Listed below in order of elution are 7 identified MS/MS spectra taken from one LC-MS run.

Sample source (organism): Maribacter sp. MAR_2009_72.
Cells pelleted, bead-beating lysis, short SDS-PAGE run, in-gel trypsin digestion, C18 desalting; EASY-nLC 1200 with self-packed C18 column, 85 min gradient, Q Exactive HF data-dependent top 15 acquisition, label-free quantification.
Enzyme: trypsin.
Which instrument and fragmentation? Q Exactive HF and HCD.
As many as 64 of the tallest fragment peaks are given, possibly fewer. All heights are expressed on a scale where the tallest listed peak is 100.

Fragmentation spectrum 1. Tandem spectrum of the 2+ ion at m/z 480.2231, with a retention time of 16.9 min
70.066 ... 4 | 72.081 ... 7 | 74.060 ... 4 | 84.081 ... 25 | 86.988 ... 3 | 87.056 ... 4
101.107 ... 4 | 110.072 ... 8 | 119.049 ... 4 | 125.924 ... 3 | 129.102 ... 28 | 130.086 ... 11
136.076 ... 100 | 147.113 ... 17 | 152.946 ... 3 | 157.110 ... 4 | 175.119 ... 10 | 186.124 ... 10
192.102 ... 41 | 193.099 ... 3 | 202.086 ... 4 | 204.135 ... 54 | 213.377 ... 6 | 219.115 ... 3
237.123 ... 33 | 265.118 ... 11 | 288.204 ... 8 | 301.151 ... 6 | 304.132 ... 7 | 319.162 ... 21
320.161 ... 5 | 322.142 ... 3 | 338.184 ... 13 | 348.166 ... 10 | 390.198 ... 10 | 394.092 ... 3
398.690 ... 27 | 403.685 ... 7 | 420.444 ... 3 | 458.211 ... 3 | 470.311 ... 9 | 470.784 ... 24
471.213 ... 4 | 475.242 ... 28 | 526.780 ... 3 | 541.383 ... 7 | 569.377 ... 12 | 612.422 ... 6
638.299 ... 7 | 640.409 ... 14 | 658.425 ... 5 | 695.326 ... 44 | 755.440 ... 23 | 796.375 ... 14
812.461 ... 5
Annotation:
mz,ion
175.119,y1
338.184,y2
475.242,y3
638.299,y4
695.326,y5
348.166,y5²⁺
796.375,y6
398.690,y6²⁺
265.118,b2
322.142,b3
157.110,y1-H2O
458.211,y3-NH3
304.132,b3-H2O
237.123,a2
471.213,parent-H2O²⁺
74.060,immonium T
110.072,immonium H
136.076,immonium Y
Match: YTGYHYR - 99%
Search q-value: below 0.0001 | Precursor neutral mass: 958.432 Da

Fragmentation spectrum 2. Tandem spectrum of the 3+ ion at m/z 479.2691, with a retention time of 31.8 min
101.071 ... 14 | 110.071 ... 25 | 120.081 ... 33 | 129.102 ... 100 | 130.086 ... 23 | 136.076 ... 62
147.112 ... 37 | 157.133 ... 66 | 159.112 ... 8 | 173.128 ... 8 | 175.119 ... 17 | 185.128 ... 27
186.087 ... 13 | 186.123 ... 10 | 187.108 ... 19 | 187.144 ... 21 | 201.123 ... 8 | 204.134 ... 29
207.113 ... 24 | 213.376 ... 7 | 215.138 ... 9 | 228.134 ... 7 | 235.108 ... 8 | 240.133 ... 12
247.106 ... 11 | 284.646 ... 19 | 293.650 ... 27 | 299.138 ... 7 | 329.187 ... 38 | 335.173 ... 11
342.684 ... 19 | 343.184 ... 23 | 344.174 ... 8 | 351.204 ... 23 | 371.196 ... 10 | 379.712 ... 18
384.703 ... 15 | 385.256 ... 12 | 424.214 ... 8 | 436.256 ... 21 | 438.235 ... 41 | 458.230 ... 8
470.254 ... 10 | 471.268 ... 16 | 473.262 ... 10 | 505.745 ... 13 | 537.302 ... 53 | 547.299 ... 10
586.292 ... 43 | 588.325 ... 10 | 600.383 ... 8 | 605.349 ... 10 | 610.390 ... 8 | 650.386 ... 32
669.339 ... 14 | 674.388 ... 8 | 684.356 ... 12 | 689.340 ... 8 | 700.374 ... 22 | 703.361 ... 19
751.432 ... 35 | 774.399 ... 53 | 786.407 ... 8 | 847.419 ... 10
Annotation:
mz,ion
147.112,y1
204.134,y2
351.204,y3
438.235,y4
537.302,y5
650.386,y6
751.432,y7
471.268,b4
586.292,b5
293.650,b5²⁺
343.184,b6²⁺
786.407,b7
129.102,y1-H2O
130.086,y1-NH3
186.123,y2-H2O
187.108,y2-NH3
284.646,b5-H2O²⁺
384.703,b7-H2O²⁺
473.262,parent-H2O³⁺
120.081,immonium F
Match: REGKDVTIVSFGK - 99%
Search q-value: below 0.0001 | Precursor neutral mass: 1434.785 Da

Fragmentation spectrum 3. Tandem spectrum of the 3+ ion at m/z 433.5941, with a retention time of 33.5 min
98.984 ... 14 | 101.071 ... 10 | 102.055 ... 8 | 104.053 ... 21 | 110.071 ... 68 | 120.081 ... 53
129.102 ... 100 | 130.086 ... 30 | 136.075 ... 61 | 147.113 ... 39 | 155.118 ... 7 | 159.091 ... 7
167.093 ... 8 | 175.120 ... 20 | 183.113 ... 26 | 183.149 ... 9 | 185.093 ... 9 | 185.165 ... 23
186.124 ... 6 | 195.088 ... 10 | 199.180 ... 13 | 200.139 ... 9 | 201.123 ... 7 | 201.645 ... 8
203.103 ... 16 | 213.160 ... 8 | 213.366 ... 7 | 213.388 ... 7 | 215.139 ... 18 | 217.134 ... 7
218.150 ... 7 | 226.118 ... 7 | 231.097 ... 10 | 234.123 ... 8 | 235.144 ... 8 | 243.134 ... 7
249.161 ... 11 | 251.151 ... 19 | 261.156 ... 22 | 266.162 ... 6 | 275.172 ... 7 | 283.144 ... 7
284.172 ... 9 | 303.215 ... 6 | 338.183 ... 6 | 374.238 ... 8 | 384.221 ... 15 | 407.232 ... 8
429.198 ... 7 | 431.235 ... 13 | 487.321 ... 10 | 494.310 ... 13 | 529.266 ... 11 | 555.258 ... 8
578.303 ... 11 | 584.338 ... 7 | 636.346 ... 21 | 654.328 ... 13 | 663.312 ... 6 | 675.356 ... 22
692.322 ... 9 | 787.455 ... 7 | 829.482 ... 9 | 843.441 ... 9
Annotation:
mz,ion
147.113,y1
261.156,y2
374.238,y3
487.321,y4
829.482,y7
243.134,b2
584.338,b5
129.102,y1-H2O
130.086,y1-NH3
215.139,a2
102.055,immonium E
Match: IEVKNEVLINK - 99%
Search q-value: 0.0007 | Precursor neutral mass: 1297.760 Da

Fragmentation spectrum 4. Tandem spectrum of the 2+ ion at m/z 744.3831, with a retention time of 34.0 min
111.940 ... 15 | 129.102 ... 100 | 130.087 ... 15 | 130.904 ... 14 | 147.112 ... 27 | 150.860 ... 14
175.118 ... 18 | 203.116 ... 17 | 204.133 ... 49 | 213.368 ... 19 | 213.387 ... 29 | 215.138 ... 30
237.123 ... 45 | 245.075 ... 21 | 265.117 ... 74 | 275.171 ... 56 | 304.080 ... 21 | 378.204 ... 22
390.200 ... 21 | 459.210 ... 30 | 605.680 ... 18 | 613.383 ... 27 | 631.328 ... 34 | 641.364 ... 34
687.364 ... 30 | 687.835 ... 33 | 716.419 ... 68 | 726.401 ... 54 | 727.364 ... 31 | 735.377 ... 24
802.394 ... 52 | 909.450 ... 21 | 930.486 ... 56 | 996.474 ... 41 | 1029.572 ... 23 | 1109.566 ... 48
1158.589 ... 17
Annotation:
mz,ion
147.112,y1
204.133,y2
275.171,y3
390.200,y4
687.364,y7
802.394,y8
930.486,y9
1029.572,y10
1158.589,y11
687.835,y13²⁺
215.138,b2
459.210,b4
129.102,y1-H2O
130.087,y1-NH3
735.377,parent-H2O²⁺
Match: LTDEVKDSPLDAGK - 99%
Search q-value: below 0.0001 | Precursor neutral mass: 1486.752 Da

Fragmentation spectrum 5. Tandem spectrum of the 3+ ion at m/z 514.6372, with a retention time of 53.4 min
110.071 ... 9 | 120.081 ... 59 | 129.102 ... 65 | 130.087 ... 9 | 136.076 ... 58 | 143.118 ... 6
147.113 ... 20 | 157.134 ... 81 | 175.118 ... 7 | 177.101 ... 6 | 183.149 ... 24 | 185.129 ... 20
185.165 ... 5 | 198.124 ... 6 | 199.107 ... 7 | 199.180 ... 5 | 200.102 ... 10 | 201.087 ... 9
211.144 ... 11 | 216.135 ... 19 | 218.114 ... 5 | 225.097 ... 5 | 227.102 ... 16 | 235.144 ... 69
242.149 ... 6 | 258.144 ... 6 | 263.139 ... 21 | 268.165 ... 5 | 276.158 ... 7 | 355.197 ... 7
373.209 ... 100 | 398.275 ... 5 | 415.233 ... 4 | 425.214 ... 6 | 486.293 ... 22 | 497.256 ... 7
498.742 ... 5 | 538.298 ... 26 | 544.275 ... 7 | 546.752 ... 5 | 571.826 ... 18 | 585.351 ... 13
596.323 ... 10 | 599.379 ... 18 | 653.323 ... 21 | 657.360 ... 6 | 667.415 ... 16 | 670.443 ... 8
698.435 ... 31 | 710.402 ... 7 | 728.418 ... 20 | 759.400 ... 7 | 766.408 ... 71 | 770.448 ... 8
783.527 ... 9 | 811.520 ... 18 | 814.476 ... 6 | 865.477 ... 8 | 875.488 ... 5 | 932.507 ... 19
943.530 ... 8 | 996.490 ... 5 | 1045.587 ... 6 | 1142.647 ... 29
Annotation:
mz,ion
147.113,y1
276.158,y2
373.209,y3
486.293,y4
599.379,y5
728.418,y6
875.488,y7
932.507,y8
1045.587,y9
1142.647,y10
571.826,y10²⁺
185.129,b2
667.415,b7
814.476,b8
943.530,b9
585.351,b11²⁺
129.102,y1-H2O
130.087,y1-NH3
258.144,y2-H2O
355.197,y3-H2O
710.402,y6-H2O
157.134,a2
183.149,int(PI-CO)
198.124,int(SK-H2O)
199.107,int(PE-CO)
211.144,int(PI)
216.135,int(SK)
227.102,int(PE)
268.165,int(PIG)
415.233,int(PIGF)
544.275,int(PIGFE)
657.360,int(PIGFEL)
120.081,immonium F
Match: ALSKPIGFELLPEK - 99%
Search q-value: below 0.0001 | Precursor neutral mass: 1540.890 Da
Probable co-eluting peptide: YVLDLSYR, 2+, precursor 514.78. Ions: y1 175.118, b2 263.139, y3 425.214, y4 538.298, y5 653.323, y6 766.408, y7 865.477

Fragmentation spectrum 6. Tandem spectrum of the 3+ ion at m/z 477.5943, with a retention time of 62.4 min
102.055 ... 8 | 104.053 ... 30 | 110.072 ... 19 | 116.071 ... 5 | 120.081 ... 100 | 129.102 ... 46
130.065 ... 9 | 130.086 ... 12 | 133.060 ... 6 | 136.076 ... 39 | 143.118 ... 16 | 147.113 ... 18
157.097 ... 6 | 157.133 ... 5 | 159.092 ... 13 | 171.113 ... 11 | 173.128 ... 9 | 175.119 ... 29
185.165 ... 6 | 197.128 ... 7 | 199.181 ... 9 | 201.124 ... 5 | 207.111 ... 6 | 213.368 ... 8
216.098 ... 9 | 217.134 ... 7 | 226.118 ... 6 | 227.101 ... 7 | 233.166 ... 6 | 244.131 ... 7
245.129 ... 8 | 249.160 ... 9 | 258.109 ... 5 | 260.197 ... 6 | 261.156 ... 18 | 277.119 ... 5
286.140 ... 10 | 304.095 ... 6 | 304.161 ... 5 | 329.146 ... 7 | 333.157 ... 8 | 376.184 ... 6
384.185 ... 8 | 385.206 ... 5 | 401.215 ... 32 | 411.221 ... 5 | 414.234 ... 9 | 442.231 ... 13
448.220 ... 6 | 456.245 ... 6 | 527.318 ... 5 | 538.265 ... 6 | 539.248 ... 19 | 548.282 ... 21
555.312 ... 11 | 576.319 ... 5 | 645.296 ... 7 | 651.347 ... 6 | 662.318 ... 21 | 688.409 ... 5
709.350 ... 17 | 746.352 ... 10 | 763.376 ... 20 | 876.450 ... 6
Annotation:
mz,ion
175.119,y1
304.161,y2
401.215,y3
548.282,y4
662.318,y5
763.376,y6
876.450,y7
171.113,b2
385.206,b4
442.231,b5
555.312,b6
384.185,y3-NH3
645.296,y5-NH3
746.352,y6-NH3
143.118,a2
414.234,a5
527.318,a6
286.140,int(DGI)
329.146,int(GVDG)
102.055,immonium E
120.081,immonium F
Match: IGVDGIITNFPER - 99%
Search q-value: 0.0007 | Precursor neutral mass: 1429.761 Da

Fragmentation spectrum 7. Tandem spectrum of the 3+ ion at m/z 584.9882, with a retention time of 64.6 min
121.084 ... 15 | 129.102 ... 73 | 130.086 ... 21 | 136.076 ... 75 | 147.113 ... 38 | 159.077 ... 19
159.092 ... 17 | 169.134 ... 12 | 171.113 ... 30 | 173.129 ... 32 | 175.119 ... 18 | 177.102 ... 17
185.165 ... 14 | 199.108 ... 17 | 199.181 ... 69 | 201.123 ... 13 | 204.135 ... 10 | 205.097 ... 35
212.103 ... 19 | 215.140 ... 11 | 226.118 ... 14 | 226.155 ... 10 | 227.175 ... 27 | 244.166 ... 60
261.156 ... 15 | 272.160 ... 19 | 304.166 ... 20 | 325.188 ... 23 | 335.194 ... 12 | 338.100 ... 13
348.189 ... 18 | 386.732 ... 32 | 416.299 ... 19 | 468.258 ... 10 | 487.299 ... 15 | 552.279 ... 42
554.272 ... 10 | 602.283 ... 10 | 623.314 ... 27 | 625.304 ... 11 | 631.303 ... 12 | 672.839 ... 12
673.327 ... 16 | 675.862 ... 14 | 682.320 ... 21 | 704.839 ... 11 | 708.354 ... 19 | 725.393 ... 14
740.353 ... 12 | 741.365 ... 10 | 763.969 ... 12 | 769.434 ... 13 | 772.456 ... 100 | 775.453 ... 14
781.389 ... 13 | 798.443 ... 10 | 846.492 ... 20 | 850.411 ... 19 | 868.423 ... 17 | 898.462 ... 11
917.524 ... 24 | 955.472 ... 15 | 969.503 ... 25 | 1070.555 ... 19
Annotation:
mz,ion
147.113,y1
416.299,y3
775.453,y6
846.492,y7
917.524,y8
675.862,y12²⁺
725.393,y13²⁺
205.097,b2
304.166,b3
129.102,y1-H2O
130.086,y1-NH3
177.102,a2
Match: FGVVGFTQAAMLDLRK - 98%
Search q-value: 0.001 | Precursor neutral mass: 1751.943 Da